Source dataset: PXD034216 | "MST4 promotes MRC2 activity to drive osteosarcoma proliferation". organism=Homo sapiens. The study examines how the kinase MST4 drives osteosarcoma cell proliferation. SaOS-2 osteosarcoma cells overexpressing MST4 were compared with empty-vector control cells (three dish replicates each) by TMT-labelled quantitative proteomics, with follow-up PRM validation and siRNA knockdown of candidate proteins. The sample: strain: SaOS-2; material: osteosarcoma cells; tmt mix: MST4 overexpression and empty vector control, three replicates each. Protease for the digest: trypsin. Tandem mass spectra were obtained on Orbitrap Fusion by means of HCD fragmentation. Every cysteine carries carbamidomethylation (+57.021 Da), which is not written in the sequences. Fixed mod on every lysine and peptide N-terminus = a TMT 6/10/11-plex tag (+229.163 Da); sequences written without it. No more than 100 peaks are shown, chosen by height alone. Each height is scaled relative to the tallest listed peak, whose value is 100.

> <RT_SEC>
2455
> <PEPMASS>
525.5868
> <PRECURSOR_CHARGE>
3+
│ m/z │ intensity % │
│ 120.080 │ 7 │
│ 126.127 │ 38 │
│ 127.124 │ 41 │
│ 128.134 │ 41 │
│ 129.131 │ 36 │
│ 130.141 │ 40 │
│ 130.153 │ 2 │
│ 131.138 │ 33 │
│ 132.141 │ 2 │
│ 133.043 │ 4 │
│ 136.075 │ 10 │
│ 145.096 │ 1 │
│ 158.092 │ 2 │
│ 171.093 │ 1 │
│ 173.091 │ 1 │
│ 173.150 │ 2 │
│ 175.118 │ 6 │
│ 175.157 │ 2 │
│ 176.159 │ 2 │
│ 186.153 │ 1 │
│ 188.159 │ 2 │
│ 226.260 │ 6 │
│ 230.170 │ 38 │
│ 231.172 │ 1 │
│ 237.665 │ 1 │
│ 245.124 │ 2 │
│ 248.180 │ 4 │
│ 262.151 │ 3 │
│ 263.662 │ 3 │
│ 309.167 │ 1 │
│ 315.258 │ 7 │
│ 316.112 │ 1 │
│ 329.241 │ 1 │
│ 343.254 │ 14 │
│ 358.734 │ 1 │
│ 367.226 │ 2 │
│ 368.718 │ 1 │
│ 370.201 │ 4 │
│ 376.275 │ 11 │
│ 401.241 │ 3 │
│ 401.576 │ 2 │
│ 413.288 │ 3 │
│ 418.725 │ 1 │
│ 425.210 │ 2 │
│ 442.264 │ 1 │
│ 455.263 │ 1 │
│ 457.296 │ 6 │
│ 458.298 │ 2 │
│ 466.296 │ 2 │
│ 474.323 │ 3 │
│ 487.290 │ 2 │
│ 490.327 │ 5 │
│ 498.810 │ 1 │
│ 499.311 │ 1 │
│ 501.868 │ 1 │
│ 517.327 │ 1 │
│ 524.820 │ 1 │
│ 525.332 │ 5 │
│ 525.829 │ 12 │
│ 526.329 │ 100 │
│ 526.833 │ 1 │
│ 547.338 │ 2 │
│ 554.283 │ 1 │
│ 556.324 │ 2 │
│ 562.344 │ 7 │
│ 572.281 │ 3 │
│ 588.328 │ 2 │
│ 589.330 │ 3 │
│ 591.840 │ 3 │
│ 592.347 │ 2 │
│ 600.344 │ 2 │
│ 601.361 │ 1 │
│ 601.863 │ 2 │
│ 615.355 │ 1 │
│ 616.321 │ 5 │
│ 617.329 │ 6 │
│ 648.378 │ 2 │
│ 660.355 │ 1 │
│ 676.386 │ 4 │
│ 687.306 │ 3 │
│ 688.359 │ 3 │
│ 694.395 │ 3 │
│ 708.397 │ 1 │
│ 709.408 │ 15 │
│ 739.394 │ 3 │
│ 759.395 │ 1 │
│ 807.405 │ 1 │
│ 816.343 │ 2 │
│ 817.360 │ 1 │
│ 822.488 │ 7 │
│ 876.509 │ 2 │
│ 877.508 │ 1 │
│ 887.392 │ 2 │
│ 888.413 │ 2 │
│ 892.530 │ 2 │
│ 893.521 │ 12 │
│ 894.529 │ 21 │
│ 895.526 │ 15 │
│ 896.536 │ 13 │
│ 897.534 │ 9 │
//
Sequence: LNCAAEDFYSR (99%)
Elemental formula: C65[13C]4H104N17[15N]O22S | Calculated monoisotopic mass: 1573.7398 Da | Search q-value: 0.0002 | Protein match: Protein zwilch homolog (ZWILCH, Q9H900) | Protein positions: 5-15 | Protein's organism: Homo sapiens | Neutral mass: 1573.739 Da | Residues whose order the peaks leave open: none
Fragment matches: 120.08: imm. F, 126.13: tag reporter, 127.12: tag reporter, 128.13: tag reporter, 129.13: tag reporter, 130.14: tag reporter, 131.14: tag reporter, 132.14: tag reporter 13C, 133.04: imm. C(cam), 136.08: imm. Y, 158.09: y1-NH3, 175.12: y1, 230.17: tag ion, 231.17: tag ion 13C, 245.12: y2-NH3, 262.15: y2, 315.26: a1, 316.11: AED internal, 343.25: b1, 425.21: y3, 457.30: b2, 458.30: b2 13C, 554.28: y4-H2O, 572.28: y4, 589.33: a3, 617.33: b3, 687.31: y5, 688.36: b4, 759.40: b5, 816.34: y6, 887.39: y7